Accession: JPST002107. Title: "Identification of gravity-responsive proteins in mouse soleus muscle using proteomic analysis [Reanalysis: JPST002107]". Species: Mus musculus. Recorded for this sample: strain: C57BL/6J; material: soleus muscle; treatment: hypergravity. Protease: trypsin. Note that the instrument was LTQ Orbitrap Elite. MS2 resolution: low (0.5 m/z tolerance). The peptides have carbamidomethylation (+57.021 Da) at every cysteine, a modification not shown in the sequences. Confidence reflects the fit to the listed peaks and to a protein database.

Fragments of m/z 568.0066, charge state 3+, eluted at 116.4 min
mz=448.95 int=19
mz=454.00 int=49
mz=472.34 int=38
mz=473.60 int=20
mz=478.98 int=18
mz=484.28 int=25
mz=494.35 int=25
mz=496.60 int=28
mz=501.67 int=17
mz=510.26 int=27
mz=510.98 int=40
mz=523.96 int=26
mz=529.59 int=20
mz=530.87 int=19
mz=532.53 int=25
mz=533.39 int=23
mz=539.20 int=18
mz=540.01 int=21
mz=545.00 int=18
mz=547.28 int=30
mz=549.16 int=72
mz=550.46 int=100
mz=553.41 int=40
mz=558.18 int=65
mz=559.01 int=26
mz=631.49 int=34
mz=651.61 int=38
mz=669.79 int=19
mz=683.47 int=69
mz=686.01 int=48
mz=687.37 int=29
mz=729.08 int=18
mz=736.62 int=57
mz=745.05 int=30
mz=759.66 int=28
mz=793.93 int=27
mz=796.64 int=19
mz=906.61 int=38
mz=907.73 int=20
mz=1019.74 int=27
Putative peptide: NVNIFK[Carbamyl]FIIPNIVK (0.80); or [Carbamyl]-NVNIFKFIIPNIVK (0.10)
The peaks do not settle the modification site.
From protein: L-lactate dehydrogenase A chain (Ldha, P06151) | Position in protein: 113-126 | Protein's organism: Mus musculus | Measured neutral mass: 1700.998 Da
Annotated peaks under the best match: 683.47 y6; 558.18 y9++; 454.00 b7++; 472.34 y8++; 906.61 b7; 631.49 y10++; 745.05 y12++; 759.66 b6; 510.26 b8++; 1019.74 b8; 473.60 y4; 907.73 b7 iso1; 796.64 y7; 729.08 b12++